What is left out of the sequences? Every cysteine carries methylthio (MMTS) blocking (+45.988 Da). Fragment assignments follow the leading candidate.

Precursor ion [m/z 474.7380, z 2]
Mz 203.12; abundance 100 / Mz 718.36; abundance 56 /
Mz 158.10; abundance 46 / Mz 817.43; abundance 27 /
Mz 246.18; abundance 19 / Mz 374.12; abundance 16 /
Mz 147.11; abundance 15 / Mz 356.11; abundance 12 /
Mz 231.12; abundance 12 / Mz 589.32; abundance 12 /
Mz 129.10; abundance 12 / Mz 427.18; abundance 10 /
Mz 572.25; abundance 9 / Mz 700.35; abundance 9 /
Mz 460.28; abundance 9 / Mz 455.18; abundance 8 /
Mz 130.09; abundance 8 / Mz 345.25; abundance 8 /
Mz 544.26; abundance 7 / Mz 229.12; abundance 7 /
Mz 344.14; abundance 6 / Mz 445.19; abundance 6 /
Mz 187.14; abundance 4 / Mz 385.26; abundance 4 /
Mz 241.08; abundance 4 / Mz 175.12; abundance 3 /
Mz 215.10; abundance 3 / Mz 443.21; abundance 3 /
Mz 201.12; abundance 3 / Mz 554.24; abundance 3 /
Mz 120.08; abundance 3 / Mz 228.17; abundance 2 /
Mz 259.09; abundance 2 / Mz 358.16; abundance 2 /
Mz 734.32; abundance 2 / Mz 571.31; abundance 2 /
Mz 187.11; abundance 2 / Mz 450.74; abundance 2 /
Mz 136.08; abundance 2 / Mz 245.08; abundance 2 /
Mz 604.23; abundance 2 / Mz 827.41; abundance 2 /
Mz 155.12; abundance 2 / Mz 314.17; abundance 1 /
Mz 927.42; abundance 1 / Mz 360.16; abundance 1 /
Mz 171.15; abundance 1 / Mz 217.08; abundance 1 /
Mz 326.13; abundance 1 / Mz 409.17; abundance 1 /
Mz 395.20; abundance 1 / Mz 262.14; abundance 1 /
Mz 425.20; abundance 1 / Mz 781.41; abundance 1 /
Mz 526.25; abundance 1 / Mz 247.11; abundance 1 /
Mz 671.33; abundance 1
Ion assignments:
y1-H2O 129.10
y1-NH3 130.09
y1 147.11
int DV-CO 187.11
int VE-CO 201.12
a2 203.12
int DV 215.10
int ED-CO 217.08
y2-H2O 228.17
int VE 229.12
b2 231.12
int EE-H2O 241.08
int ED 245.08
y2 246.18
int EE 259.09
int DVV 314.17
int EDV-H2O 326.13
int EDV 344.14
y3 345.25
int EED-H2O 356.11
int VEE 358.16
b3 360.16
int EED 374.12
int EDVV 443.21
y4 460.28
y5-H2O 571.31
y5 589.32
b5 604.23
y6-H2O 700.35
y6 718.36
y7 817.43
Putative peptide: MVEEDVVK
Estimated confidence: secure, 99%
Molecular formula: C40H69N9O15S; Precursor mass error: -2.0 ppm; Intensity explained: 75%; Bonds covered: 7 of 7; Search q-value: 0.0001; Measured neutral mass: 947.461 Da

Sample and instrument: Species sampled: Marchantia polymorpha. Proteins were digested with trypsin. The fragmentation method was HCD, and the measurements were made on Orbitrap Exploris 480.